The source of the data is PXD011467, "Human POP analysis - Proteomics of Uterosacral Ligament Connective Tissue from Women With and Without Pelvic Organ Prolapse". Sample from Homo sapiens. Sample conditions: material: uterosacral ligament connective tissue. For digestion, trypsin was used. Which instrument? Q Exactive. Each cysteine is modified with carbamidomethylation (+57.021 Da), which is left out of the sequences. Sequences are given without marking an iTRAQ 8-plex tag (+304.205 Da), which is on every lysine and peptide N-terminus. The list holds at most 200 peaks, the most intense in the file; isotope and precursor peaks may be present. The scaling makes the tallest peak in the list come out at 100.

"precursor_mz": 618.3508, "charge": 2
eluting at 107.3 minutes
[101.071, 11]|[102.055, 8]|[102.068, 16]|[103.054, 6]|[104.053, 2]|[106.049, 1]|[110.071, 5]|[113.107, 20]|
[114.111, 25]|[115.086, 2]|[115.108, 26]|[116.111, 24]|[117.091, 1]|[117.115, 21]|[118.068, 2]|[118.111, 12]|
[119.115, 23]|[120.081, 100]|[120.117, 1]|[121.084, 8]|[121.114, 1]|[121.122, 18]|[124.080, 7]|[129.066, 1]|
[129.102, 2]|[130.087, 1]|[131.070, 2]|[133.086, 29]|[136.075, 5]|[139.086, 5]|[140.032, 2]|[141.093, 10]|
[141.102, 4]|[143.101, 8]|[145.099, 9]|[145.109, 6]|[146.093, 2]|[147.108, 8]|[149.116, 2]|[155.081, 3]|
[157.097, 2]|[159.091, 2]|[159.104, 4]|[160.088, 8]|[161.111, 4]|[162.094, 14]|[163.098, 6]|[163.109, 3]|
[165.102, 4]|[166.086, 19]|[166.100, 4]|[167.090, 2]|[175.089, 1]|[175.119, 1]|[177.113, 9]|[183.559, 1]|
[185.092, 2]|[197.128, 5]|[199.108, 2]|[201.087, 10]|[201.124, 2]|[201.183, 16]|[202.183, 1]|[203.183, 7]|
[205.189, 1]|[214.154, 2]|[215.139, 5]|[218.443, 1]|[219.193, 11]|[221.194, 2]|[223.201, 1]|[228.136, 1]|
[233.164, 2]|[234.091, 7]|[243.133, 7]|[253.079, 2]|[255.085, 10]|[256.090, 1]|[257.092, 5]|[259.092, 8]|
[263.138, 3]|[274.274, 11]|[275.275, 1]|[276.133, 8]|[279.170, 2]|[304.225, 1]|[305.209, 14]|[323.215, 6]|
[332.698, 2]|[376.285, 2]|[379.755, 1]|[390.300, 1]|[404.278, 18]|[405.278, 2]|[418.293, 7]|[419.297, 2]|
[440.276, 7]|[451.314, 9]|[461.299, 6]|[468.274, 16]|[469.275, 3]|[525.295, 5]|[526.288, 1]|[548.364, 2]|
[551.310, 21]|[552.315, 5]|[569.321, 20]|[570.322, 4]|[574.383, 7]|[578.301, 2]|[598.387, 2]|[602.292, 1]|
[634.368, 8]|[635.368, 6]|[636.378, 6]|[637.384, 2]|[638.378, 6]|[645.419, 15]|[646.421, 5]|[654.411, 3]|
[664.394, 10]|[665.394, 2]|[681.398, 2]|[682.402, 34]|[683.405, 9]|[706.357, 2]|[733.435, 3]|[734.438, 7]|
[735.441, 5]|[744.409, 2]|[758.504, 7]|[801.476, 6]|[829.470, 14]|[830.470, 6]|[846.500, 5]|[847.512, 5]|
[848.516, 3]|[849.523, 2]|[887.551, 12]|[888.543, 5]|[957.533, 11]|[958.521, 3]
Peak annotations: 166.086 y1 +F, 279.170 y2 +I, 468.274 b1 +Y, 569.321 b2 +T, 682.402 b3 +L, 829.470 b4 +F, 957.533 b5 +Q, 551.310 b2-H2O, 664.394 b3-H2O, 440.276 a1, 654.411 a3, 801.476 a4, 101.071 Q immonium, 136.075 Y immonium, 305.209 intact tag, 113.107 reporter, 114.111 reporter, 115.108 reporter, 116.111 reporter, 117.115 reporter, 118.111 reporter, 119.115 reporter, 120.117 reporter, 121.114 reporter, 121.122 reporter, 167.090 y1 13C, 469.275 b1 13C, 552.315 b2-H2O 13C, 570.322 b2 13C, 665.394 b3-H2O 13C, 683.405 b3 13C, 830.470 b4 13C
First choice: YTLFQIF
Reliability: near certain
Mods: only the fixed ones
Formula: C55[13C]7H90N11[15N]O14
Theoretical neutral mass: 1234.6905 Da
Precursor mass error: -2.8 ppm
Explained intensity: 38%
Bond coverage: 6 of 6
Source protein: von Willebrand factor (VWF, P04275)
Residues: 1363-1369
Taxon: Homo sapiens
Precursor neutral mass: 1234.687 Da
Peptide ends: one end was not made by the enzyme
Stretches of unproven order: none